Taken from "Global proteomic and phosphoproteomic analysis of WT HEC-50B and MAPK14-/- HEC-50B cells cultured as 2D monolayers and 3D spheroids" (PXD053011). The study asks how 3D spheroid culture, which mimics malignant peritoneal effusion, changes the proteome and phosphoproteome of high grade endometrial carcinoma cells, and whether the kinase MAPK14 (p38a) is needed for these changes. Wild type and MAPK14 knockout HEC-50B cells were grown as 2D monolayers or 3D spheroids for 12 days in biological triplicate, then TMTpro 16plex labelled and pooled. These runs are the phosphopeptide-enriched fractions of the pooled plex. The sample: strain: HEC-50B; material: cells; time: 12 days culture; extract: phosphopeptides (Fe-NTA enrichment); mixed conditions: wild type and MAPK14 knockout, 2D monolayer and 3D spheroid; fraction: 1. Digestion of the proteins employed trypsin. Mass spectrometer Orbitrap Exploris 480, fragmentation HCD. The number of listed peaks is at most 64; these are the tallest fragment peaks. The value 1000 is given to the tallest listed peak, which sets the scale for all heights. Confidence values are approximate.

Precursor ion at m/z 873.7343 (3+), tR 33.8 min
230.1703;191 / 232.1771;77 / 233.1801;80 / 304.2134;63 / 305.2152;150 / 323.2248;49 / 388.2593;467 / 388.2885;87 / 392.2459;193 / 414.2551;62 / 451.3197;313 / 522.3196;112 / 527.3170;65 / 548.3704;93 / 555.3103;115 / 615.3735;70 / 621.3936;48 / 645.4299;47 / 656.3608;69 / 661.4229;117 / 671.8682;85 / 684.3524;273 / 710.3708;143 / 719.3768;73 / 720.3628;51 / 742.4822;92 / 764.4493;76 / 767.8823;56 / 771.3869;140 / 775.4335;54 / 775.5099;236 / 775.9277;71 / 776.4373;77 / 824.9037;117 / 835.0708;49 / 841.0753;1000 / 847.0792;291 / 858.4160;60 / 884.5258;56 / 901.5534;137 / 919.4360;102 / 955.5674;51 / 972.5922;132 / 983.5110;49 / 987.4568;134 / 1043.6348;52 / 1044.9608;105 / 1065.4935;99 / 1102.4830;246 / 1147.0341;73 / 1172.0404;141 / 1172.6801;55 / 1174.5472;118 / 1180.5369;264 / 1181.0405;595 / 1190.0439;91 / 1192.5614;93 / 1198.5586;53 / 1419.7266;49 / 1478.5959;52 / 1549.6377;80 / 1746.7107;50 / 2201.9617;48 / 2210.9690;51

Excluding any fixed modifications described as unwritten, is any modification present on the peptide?
Yes: a TMTpro tag on the N-terminus, carbamidomethylation on C8, phosphorylation on S14 and a TMTpro tag on K18.

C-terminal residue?
The residue is lysine (K).

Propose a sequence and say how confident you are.
[TMTpro]-SYESSEDC[Carbamidomethyl]SEAAGS[Phospho]PARK[TMTpro]
ID confidence: almost certain
Other possibilities: none in contention

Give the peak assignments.
841.0753 p-H3PO4³⁺ | 388.2593 y4²⁺ | 451.3197 y1 | 684.3524 b3 | 1102.4830 b7 | 775.5099 y4 | 392.2459 b1 | 305.2152 tag ion | 710.3708 y11-H3PO4²⁺ | 771.3869 b4 | 901.5534 y6-H3PO4 | 987.4568 b6 | 972.5922 y7-H3PO4 | 555.3103 b2 | 522.3196 y8-H3PO4²⁺ | 919.4360 y15-H3PO4²⁺ | 1065.4935 y17-H3PO4²⁺ | 1549.6377 b11 | 656.3608 a3 | 527.3170 a2 | 304.2134 y2²⁺ | 858.4160 b5 | 767.8823 y12-H3PO4²⁺ | 1172.6801 y9-H3PO4 | 1043.6348 y8-H3PO4 | 1478.5959 b10 | 1746.7107 b14-H3PO4 | 1419.7266 y11-H3PO4

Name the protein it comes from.
RNA demethylase ALKBH5 (ALKBH5, Q6P6C2), residues 371 to 388.

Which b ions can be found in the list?
b1, b2, b3, b4, b5, b6, b7, b10 and b11.

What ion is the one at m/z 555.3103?
It is b2 at m/z 555.3103: the first 2 residues (SY), charge 1+.